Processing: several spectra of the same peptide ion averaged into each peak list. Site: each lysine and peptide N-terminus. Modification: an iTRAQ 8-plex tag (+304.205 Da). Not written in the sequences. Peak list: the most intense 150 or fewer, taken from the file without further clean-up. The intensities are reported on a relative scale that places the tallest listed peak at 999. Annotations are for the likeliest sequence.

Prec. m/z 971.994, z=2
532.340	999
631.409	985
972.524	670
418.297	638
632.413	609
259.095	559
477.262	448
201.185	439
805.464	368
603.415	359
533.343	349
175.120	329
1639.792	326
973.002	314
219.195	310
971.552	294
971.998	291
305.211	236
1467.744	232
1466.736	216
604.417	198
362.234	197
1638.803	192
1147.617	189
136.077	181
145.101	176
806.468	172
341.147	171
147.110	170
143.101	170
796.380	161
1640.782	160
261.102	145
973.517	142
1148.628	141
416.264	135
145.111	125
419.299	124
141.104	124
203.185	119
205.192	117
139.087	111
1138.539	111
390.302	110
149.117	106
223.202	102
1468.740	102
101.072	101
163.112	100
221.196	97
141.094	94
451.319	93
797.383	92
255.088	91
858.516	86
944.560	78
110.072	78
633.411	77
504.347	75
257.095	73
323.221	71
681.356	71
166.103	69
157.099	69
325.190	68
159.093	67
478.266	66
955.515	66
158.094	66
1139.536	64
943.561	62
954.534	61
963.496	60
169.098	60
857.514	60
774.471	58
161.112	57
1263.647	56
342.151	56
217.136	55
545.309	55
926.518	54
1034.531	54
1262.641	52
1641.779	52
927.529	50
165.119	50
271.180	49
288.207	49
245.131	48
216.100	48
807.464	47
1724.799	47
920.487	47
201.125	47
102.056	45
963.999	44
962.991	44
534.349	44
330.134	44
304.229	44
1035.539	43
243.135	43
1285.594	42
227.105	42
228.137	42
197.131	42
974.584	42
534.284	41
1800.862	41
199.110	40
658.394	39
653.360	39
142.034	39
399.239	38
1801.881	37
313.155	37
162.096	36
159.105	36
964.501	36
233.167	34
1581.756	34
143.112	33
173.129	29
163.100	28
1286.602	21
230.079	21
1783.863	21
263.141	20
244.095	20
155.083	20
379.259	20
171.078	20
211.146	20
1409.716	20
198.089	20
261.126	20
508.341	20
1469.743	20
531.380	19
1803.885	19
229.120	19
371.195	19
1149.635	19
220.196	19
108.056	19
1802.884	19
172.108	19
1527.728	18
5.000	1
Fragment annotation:
y1 +R 175.120
y2 +L 288.207
y3 +Q 416.264
y4 +E 545.309
y5 +L 658.394
y6 +F 805.464
y7 +D 920.487
y8 +N 1034.531
y9 +L 1147.617
y10 +D 1262.641
y11 +F 1409.716
y12 +G 1466.736
y13 +D 1581.756
b1 +G 362.234
b2 +D 477.262
b3 +G 534.284
b4 +F 681.356
b5 +D 796.380
b8 +LND 1138.539
b9 +F 1285.594
b11 +LE 1527.728
y1-17 158.094
y2-17 271.180
y3-17 399.239
a4 653.360
prec-18^2 962.991
prec-17^2 963.496
prec^2 971.998
int LEQ 371.195
immonium Q 101.072
immonium E 102.056
tag ion 305.211
b2 iso1 478.266
b5 iso1 797.383
y6 iso1 806.468
y6 iso2 807.464
prec-17^2 iso1 963.999
prec-17^2 iso2 964.501
y8 iso1 1035.539
b8 iso1 1139.536
y9 iso1 1148.628
y9 iso2 1149.635
y10 iso1 1263.647
b9 iso1 1286.602
y12 iso1 1467.744
y12 iso2 1468.740
y12 iso3 1469.743
Top candidate: GDGFDLNDFLEQLR
Confidence: 99%
Molecular formula: C79[13C]7H131N22[15N]O28
Theoretical neutral mass: 1941.9739 Da
Source protein: Signal recognition particle protein (ffh, P0AGD7)
Protein's organism: Escherichia coli

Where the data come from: Species: Escherichia coli. MS2 fragmentation method: HCD.